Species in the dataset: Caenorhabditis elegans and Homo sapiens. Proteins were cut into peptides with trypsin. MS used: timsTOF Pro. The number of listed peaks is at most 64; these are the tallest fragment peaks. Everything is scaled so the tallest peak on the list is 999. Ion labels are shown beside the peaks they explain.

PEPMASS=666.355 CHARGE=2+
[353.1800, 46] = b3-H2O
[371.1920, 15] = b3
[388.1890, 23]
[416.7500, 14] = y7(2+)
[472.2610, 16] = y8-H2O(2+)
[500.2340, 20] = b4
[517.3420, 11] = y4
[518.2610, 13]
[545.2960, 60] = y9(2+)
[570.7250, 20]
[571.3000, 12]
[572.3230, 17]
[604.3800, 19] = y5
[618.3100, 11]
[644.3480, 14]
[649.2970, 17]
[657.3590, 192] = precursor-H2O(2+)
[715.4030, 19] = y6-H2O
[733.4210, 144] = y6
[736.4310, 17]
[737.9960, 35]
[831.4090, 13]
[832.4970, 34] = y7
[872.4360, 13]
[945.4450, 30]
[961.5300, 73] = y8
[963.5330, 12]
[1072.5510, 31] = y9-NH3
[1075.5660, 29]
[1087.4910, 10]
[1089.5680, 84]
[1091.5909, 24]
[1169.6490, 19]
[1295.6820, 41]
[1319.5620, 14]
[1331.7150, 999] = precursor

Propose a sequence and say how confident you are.
ELQEVESTLKR
Est. probability: 90%
Runners-up: n/a

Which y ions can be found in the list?
y4, y5, y6, y7, y8 and y9.